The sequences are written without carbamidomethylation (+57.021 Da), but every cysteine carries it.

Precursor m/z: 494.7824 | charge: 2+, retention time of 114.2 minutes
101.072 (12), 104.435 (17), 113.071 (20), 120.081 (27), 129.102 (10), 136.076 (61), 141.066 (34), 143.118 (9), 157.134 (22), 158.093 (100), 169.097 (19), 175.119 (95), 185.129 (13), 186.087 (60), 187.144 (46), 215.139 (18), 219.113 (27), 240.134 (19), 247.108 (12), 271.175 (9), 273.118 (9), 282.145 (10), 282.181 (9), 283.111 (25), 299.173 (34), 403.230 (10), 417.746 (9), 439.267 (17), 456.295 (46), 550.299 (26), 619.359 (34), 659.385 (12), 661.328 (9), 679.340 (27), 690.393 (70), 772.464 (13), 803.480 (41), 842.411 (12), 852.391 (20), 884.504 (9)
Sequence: NALAYPALR
Reliability: confident, 99%
Other candidates: none found
Chemical formula: C45H73N13O12
Error: +0.1 ppm
Cleavages seen: 5 of 8
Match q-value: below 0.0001
Taxon: Bordetella bronchiseptica
Stretches of unproven order: N1-A2, P6-L8
Explained peaks: 158.09: a(2), 175.12: y(1), 690.39: y(6), 136.08: imm Y, 186.09: b(2), 456.30: y(4), 803.48: y(7), 299.17: b(3), 619.36: y(5), 157.13: int. AL-CO, 169.10: int. PA, 439.27: y(4)-NH3, 185.13: int. AL, 282.15: b(3)-NH3, 271.18: a(3), 282.18: int. PAL
Probable second peptide in the scan: M[+15.9949]YEFLDR [z=2] - 403.23: y(3), 550.30: y(4), 679.34: y(5), 842.41: y(6)

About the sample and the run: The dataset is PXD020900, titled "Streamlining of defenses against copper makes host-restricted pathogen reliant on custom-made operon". The sample was obtained from Bordetella bronchiseptica. Sample details: material: cells; medium: Stainer-Scholte medium. The protease here was trypsin. Measurements were performed with Q Exactive as the instrument.